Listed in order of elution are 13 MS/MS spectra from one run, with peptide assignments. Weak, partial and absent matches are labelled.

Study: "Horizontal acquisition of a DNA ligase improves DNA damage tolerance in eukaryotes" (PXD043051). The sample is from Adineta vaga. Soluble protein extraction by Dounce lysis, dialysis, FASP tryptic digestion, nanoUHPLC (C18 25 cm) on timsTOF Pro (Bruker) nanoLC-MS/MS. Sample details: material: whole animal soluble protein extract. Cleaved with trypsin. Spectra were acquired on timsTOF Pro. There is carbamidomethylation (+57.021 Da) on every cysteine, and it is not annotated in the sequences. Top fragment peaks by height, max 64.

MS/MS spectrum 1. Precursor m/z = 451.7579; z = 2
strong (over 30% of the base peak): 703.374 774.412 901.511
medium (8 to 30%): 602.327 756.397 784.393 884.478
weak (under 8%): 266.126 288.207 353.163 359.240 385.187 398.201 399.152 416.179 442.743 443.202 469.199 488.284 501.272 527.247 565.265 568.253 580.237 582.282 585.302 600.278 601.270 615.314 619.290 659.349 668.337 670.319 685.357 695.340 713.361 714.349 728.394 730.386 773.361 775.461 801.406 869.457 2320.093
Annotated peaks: 288.207 is y2, 359.240 is y3, 488.284 is y4, 602.327 is y5, 703.374 is y6, 774.412 is y7, 615.314 is b6, 728.394 is b7, 585.302 is y5-NH3, 756.397 is y7-H2O, 398.201 is b4-NH3, 527.247 is b5-NH3, 416.179 is ATNE internal
Assignment: KATNEALR
Confidence: 99%
PTMs: none
Precursor mass error: +3.5 ppm
Intensity explained: 70%
Backbone bonds with an ion: 7 of 7
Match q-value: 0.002

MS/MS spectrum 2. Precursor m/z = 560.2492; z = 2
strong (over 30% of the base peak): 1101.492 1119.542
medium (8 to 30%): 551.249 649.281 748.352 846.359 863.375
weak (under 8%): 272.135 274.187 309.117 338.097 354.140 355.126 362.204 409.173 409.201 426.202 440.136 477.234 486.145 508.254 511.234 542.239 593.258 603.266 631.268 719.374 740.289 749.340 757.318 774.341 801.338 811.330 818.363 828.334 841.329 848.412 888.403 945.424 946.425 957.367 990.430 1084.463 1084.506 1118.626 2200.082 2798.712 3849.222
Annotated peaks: 748.352 is y7, 863.375 is y8, 801.338 is b7, 846.359 is y8-NH3, 354.140 is b3-H2O, 355.126 is b3-NH3, 841.329 is b8-NH3, 551.249 is precursor-H2O++
Assignment: QQDATQEGDK
Confidence: 85%
PTMs: none
Precursor mass error: -0.1 ppm
Intensity explained: 19%
Backbone bonds with an ion: 3 of 9
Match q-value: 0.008

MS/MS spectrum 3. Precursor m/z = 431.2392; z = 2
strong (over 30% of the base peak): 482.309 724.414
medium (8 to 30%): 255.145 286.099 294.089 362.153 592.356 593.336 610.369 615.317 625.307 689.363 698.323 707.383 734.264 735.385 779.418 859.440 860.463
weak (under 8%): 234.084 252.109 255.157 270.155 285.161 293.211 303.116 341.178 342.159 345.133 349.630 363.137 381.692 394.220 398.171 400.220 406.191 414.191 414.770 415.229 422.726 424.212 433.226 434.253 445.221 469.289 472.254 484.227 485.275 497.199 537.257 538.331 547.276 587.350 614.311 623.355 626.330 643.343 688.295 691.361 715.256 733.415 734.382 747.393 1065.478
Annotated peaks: 482.309 is y4, 610.369 is y5, 724.414 is y6, 252.109 is b2, 255.145 is y2-NH3, 593.336 is y5-NH3, 707.383 is y6-NH3, 362.153 is b3-H2O, 363.137 is b3-NH3, 422.726 is precursor-NH3++
Assignment: HNQPIPR
Confidence: 60%

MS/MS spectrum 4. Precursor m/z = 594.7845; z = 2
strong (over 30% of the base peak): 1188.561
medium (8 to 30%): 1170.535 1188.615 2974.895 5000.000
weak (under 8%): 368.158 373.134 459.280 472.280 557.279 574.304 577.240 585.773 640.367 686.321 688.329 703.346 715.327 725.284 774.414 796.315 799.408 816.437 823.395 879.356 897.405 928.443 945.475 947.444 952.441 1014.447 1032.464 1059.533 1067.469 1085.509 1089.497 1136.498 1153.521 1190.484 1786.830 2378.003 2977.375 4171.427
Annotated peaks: 459.280 is y3, 574.304 is y4, 703.346 is y5, 816.437 is y6, 945.475 is y7, 373.134 is b3, 1014.447 is b8, 557.279 is y4-NH3, 686.321 is y5-NH3, 799.408 is y6-NH3, 928.443 is y7-NH3, 585.773 is precursor-H2O++, 1188.561 is precursor
Assignment: NEEIEDQRR
Confidence: 90%
PTMs: none
Precursor mass error: +1.2 ppm
Intensity explained: 58%
Backbone bonds with an ion: 6 of 8
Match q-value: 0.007

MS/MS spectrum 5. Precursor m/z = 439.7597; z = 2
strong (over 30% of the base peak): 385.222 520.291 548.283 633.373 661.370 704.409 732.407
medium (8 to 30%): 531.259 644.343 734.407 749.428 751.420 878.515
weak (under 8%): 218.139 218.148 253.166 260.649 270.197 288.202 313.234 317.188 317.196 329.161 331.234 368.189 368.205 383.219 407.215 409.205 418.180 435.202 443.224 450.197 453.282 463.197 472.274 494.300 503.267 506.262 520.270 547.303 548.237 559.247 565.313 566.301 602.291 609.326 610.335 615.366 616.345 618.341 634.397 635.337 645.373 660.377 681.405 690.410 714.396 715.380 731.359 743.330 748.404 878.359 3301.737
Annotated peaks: 218.148 is y2, 331.234 is y3, 494.300 is y4, 609.326 is y5, 383.219 is y6++, 270.197 is b2, 385.222 is b3, 548.283 is b4, 661.370 is b5, 732.407 is b6, 748.404 is y6-NH3, 253.166 is b2-NH3, 368.189 is b3-NH3, 531.259 is b4-NH3, 644.343 is b5-NH3, 714.396 is b6-H2O, 715.380 is b6-NH3, 520.291 is a4, 633.373 is a5, 704.409 is a6, 878.515 is precursor, 435.202 is RDY internal
Assignment: LRDYLAK
Confidence: 95%
PTMs: none
Precursor mass error: +3.1 ppm
Intensity explained: 79%
Backbone bonds with an ion: 6 of 6
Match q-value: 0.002

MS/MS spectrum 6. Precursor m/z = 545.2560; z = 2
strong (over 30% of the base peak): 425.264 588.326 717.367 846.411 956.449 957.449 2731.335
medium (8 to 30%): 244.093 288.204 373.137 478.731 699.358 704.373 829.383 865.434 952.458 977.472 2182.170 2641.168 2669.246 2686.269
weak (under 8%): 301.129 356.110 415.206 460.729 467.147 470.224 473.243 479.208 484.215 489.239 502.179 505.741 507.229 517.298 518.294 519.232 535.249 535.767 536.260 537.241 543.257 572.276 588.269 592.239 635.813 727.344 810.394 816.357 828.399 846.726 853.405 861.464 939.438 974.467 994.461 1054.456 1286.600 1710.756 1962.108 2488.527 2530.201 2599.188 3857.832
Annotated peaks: 288.204 is y2, 425.264 is y3, 588.326 is y4, 717.367 is y5, 846.411 is y6, 974.467 is y7, 244.093 is b2, 373.137 is b3, 502.179 is b4, 699.358 is y5-H2O, 828.399 is y6-H2O, 829.383 is y6-NH3, 956.449 is y7-H2O, 957.449 is y7-NH3, 478.731 is y7-H2O++, 356.110 is b3-NH3, 301.129 is YH internal, 543.257 is EYHI internal
Assignment: DQEEYHIR
Confidence: 98%
PTMs: none
Precursor mass error: +8.0 ppm
Intensity explained: 55%
Backbone bonds with an ion: 6 of 7
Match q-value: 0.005

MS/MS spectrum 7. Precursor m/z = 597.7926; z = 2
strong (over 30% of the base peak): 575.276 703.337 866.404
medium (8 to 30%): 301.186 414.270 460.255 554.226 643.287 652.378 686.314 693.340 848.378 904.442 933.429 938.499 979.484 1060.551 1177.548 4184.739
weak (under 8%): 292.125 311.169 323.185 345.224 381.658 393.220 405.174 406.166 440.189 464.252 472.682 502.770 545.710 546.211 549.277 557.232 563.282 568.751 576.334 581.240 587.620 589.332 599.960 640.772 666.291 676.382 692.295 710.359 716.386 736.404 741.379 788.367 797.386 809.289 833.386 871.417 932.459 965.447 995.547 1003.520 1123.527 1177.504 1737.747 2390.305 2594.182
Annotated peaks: 345.224 is y3, 460.255 is y4, 575.276 is y5, 703.337 is y6, 866.404 is y7, 979.484 is y8, 1123.527 is y10, 686.314 is y6-NH3, 848.378 is y7-H2O, 311.169 is b4-H2O
Assignment: AGSIYQDDLGR
Confidence: 99%
PTMs: none
Precursor mass error: +2.5 ppm
Intensity explained: 43%
Backbone bonds with an ion: 7 of 10
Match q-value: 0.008

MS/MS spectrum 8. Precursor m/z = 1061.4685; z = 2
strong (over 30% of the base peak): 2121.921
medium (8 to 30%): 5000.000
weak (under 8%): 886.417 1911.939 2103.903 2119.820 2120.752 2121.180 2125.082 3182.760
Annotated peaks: 886.417 is y7, 2121.921 is precursor
Assignment: YMTLTHNCNTPWADQNR
Confidence: 60%

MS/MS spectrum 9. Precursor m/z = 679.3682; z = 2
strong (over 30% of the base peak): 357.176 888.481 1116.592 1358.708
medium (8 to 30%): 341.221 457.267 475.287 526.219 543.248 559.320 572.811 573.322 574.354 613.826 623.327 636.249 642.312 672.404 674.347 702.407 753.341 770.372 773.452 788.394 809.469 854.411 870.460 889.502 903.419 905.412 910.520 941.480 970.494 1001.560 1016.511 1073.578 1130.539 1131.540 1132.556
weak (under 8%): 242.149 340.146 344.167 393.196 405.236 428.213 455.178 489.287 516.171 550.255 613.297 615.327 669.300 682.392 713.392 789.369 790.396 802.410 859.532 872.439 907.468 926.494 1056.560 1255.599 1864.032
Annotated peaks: 475.287 is y4, 574.354 is y5, 702.407 is y6, 773.452 is y7, 888.481 is y8, 1001.560 is y9, 1116.592 is y10, 242.149 is b2, 357.176 is b3, 870.460 is y8-H2O, 613.826 is y11-H2O++, 340.146 is b3-NH3, 428.213 is LDAQ internal
Assignment: IQDLDAQVQSLK
Confidence: 99%
PTMs: none
Precursor mass error: -2.2 ppm
Intensity explained: 34%
Backbone bonds with an ion: 7 of 11
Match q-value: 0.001

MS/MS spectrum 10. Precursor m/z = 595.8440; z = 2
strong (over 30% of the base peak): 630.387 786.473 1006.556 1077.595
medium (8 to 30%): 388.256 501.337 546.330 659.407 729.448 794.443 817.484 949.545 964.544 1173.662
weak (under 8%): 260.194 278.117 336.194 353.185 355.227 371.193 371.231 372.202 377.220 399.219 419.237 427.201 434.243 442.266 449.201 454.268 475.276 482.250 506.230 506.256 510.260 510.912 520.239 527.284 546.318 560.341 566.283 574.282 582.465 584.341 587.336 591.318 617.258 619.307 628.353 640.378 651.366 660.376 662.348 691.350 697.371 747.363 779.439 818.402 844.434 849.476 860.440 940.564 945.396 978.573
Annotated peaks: 260.194 is y2, 388.256 is y3, 501.337 is y4, 630.387 is y5, 729.448 is y6, 786.473 is y7, 949.545 is y8, 475.276 is y8++, 1006.556 is y9, 1077.595 is y10, 371.231 is y3-NH3, 587.336 is precursor-NH3++, 353.185 is ELQ-H2O internal, 371.193 is ELQ internal, 449.201 is YGVE internal
Assignment: LAGYGVELQIK
Confidence: 99%
PTMs: none
Precursor mass error: +2.3 ppm
Intensity explained: 55%
Backbone bonds with an ion: 9 of 10
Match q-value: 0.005

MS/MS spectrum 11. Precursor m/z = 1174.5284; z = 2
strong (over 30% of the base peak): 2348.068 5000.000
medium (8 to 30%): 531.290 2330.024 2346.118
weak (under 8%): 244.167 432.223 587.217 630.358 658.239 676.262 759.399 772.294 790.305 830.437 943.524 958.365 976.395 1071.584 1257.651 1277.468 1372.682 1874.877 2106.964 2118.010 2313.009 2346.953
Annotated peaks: 1372.682 is y12, 1874.877 is y16, 676.262 is b6, 790.305 is b7, 976.395 is b8, 587.217 is b5-H2O, 658.239 is b6-H2O, 772.294 is b7-H2O, 958.365 is b8-H2O
Assignment: ENETMANWDEAQLADVVEKR
Confidence: 60%

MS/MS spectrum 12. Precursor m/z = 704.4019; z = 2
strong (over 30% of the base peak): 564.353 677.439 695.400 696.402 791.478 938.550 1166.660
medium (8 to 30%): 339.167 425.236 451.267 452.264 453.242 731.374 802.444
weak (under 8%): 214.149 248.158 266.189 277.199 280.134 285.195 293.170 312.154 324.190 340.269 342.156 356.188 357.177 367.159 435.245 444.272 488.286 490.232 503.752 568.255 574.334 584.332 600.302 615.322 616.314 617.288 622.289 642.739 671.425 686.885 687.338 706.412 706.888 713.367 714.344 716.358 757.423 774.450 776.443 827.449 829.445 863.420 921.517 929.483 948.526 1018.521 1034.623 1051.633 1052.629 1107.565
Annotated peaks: 451.267 is y3, 564.353 is y4, 677.439 is y5, 791.478 is y6, 938.550 is y7, 1051.633 is y8, 1166.660 is y9, 357.177 is b3, 731.374 is b6, 774.450 is y6-NH3, 921.517 is y7-NH3, 339.167 is b3-H2O, 600.302 is b5-NH3, 713.367 is b6-H2O, 714.344 is b6-NH3, 695.400 is precursor-H2O++, 488.286 is IFNL internal, 490.232 is DIFN internal, 1052.629 is y8 isotope
Assignment: QIDIFNLIYIR
Confidence: 99%
PTMs: none
Precursor mass error: -2.1 ppm
Intensity explained: 61%
Backbone bonds with an ion: 7 of 10
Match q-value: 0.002

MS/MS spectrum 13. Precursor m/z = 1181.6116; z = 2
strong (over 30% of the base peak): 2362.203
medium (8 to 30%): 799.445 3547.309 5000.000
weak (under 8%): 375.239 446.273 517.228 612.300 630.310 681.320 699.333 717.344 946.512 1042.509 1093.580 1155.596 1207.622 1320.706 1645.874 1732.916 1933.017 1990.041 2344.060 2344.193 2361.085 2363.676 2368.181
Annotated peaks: none made
Assignment: GPISFDSVDLELDCVILVNEK
Confidence: 50%
Could also be: LASM(ox)YSITASIYVHQKNYQK at M+1 (prob. 10%)
Another sequence also explains some of the peaks.